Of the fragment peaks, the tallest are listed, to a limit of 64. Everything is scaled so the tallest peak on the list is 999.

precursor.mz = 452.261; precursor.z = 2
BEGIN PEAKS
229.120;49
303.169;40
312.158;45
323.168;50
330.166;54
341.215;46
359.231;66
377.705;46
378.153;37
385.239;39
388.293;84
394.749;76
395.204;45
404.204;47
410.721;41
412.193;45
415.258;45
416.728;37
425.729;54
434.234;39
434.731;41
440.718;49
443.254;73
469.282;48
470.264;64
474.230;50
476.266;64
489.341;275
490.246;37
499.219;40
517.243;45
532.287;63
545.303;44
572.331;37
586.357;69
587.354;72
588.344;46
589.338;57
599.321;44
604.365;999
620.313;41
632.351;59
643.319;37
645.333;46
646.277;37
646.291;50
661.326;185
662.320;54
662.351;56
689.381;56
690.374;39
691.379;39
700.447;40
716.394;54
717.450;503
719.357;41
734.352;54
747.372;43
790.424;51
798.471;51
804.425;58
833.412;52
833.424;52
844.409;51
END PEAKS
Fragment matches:
y3: 388.293
y4: 489.341
y5: 604.365
y6: 717.450
y6^2+: 359.231
y7^2+: 394.749
y5-H2O: 586.357
prec-H2O^2+: 443.254
internal ID: 229.120
internal IDT-H2O: 312.158
internal IDT: 330.166
Best candidate: DAIDTLKK
Reliability: 0.99
Runners-up: none
PTMs: none
Elemental formula: C39H70N10O14
Theoretical neutral mass: 902.5073 Da
Explained intensity: 46%
Bond coverage: 5 of 7
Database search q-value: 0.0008
Source protein: Ribosome-recycling factor (frr, A0A076J0B7)
Observed mass: 902.507 Da
Order not fixed by the main ion series: L6-K8

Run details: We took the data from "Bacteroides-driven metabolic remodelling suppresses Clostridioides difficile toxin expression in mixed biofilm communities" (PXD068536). Species sampled: Phocaeicola dorei CL02T00C15. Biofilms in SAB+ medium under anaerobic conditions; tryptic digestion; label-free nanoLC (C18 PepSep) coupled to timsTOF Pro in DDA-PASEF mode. Conditions of this sample: strain: CL02T00C15; medium: SAB+ broth. The digestion used trypsin. Tandem mass spectra were obtained on timsTOF Pro.